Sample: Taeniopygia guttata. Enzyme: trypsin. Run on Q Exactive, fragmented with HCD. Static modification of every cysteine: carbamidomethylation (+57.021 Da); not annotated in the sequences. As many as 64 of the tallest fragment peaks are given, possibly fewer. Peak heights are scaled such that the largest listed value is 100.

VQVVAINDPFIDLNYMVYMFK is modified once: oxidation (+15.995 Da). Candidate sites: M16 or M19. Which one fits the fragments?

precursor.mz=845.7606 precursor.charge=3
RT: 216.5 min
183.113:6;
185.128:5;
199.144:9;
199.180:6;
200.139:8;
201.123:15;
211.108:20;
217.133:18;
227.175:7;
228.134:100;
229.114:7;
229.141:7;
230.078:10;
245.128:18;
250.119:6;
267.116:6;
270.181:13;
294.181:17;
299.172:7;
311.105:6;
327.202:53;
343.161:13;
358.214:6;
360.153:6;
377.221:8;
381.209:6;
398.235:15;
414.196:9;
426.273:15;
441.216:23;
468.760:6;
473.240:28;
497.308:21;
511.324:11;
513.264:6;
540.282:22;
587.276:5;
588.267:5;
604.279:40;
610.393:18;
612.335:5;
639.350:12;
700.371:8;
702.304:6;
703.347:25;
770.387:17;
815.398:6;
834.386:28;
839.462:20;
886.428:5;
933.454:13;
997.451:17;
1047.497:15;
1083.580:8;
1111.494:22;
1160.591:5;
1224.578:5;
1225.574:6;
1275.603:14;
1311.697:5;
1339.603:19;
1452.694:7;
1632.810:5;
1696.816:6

The modification resides on M19; written in full, VQVVAINDPFIDLNYMVYM[+15.9949]FK. It is M19, and not M16, that fits y3 at 441.216 and y5 at 703.347.

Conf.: confident, 99%
Matched peaks: 185.13 internal AI; 199.14 internal VV; 200.14 a2; 211.11 b2-NH3; 217.13 internal PF-CO; 228.13 b2; 230.08 internal ND; 245.13 internal PF; 270.18 internal VVA; 294.18 y2; 299.17 internal AIN; 311.11 internal YM[+15.9949]; 327.20 b3; 343.16 internal IND; 358.21 internal PFI; 360.15 internal DPF; 377.22 y3-CH4SO; 414.20 internal AIND; 426.27 b4; 441.22 y3; 473.24 internal DPFI; 497.31 b5; 540.28 y4-CH4SO; 604.28 y4; 610.39 b6; 639.35 y5-CH4SO; 700.37 internal PFIDLN; 703.35 y5; 770.39 y6-CH4SO; 834.39 y6; 839.46 b8; 933.45 y7-CH4SO; 997.45 y7; 1047.50 y8-CH4SO; 1083.58 b10; 1111.49 y8; 1224.58 y9; 1225.57 y9 M+1; 1275.60 y10-CH4SO; 1311.70 b12; 1339.60 y10; 1452.69 y11; 1632.81 y13-CH4SO; 1696.82 y13